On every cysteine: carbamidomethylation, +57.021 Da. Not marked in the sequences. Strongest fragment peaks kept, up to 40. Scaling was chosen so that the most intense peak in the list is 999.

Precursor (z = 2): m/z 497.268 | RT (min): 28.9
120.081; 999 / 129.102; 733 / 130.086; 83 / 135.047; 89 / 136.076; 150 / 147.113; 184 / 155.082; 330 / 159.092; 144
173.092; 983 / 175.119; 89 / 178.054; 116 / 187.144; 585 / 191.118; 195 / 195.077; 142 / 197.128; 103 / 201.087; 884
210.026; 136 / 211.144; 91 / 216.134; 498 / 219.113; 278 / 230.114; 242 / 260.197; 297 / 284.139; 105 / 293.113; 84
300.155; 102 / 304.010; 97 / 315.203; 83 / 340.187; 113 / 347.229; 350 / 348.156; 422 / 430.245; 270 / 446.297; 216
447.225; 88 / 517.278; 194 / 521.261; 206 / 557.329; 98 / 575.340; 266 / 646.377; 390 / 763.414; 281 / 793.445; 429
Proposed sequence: AFELSADLK
Probability correct: 80%
Also possible: something unlisted (prob. 20%)
Neutral mass: 992.521 Da
Peak labels:
imm(F): 120.081
y1-H2O: 129.102
y1-NH3: 130.086
y1: 147.113
a2: 191.118
b2: 219.113
y2: 260.197
int(ADL): 300.155
b3: 348.156
y6: 646.377

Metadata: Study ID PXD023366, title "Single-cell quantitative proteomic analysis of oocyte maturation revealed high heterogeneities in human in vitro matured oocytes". Sample origin: Homo sapiens. The sample: material: oocyte (single cell); time: germinal vesicle stage; treatment: none (immature). Proteolysis was carried out with trypsin. Which instrument and fragmentation? Q Exactive HF and HCD.